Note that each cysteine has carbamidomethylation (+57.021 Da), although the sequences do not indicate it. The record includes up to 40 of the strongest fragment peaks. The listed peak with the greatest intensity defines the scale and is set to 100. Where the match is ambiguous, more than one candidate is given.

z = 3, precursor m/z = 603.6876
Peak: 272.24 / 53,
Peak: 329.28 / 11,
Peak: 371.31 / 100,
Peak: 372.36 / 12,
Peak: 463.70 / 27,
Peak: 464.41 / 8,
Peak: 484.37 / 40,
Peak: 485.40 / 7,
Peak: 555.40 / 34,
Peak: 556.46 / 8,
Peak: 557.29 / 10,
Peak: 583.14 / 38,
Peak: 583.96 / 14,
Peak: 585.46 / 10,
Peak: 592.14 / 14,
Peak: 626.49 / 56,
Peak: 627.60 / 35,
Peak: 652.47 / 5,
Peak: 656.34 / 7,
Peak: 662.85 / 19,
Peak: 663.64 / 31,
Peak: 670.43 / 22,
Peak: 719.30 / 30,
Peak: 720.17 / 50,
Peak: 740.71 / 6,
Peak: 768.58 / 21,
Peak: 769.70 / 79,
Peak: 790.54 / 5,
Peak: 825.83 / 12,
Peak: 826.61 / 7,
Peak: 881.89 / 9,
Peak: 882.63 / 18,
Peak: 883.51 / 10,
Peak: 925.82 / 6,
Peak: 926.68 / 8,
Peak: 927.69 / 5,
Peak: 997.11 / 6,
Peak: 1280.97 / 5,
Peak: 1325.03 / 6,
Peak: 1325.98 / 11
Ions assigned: {"272.24": "y2", "329.28": "b4", "371.31": "y3", "372.36": "y3 iso1", "464.41": "y9++", "484.37": "y4", "485.40": "y4 iso1", "555.40": "y5", "556.46": "y5 iso1", "557.29": "b6", "626.49": "y6", "652.47": "b7-H2O", "663.64": "b14++", "670.43": "b7", "720.17": "b15++", "769.70": "b16++", "790.54": "y15++", "825.83": "y16++", "882.63": "b9", "883.51": "b9 iso1", "1325.98": "b14"}
Candidate peptides:
  SAAVDLIVIDSVAALVPR 0.99
PTMs: none
Theoretical neutral mass: 1808.0407 Da
Precursor error: +0.1 ppm
Intensity explained: 68%
Bond coverage: 11 of 17
Precursor neutral mass: 1808.041 Da

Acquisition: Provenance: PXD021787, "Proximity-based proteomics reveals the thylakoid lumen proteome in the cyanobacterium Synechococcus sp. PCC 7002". The study covers Synechococcus sp. and Picosynechococcus sp. PCC 7002. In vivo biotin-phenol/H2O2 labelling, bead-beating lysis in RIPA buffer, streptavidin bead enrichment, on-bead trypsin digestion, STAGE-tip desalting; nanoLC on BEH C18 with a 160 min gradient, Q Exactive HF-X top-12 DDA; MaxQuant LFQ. Sample details: strain: PCC 7002; material: cells; medium: A+ medium, 37 °C, continuous light; treatment: biotin-phenol 2.5 mM 30 min then H2O2 10 mM 1 min (APEX2 labelling); extract: streptavidin enrichment of biotinylated proteins, on-bead trypsin digest. Protease: trypsin. Instrument | Q Exactive HF-X. Fragments were measured at unit resolution, so match them within 0.5 m/z.